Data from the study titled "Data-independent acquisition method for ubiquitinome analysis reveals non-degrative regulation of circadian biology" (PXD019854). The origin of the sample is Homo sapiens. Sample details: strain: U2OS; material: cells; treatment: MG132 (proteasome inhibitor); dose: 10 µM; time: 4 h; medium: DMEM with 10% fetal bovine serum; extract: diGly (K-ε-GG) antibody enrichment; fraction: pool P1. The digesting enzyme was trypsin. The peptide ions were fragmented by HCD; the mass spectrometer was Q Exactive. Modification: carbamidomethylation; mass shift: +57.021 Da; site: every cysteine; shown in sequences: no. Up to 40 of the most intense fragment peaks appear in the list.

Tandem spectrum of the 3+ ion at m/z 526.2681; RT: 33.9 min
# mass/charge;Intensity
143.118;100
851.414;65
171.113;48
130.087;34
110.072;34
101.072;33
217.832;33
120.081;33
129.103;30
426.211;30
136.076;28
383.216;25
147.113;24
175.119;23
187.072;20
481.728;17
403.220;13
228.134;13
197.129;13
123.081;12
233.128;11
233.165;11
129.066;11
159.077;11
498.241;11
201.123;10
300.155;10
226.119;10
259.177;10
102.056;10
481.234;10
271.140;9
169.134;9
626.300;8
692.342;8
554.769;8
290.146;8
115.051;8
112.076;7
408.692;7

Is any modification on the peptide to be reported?
None.

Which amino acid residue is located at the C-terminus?
R, arginine.

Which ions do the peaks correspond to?
143.118: a2
851.414: y7
171.113: b2
110.072: immonium H
101.072: immonium Q
426.211: y7(2+)
383.216: y3
175.119: y1
187.072: int GE
481.728: y8-NH3(2+)
228.134: b3
129.066: int GA
159.077: int GE-CO
498.241: y4
300.155: int LGE
226.119: int QP
102.056: immonium E
481.234: y8-H2O(2+)
626.300: y5

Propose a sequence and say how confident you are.
GLGELGAQPQQDHAR - high, 99%

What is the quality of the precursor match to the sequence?
The calculated m/z comes out at 526.2657, for an error of +4.5 ppm.

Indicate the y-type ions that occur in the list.
y1, y3, y4, y5 and y7.

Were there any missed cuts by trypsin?
Missed sites: 0.